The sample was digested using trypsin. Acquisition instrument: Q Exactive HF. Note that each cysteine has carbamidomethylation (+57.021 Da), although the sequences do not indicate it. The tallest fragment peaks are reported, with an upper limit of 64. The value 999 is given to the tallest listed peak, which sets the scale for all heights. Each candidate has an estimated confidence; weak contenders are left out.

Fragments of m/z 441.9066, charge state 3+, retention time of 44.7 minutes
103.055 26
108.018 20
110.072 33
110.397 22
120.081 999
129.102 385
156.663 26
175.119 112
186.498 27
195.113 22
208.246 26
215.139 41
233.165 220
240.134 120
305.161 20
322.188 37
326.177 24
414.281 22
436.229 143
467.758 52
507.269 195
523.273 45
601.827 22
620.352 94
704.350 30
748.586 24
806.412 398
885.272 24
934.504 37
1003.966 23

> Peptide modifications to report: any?
No, there is none to report.

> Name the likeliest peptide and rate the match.
FLEKGELANFR
Chance of being right: 99%

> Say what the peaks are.
120.08: imm. F
175.12: y1
233.17: a2
305.16: y2-NH3
322.19: y2
436.23: y3
467.76: y8++
507.27: y4
523.27: y9-H2O++
620.35: y5
704.35: b6
806.41: y7
934.50: y8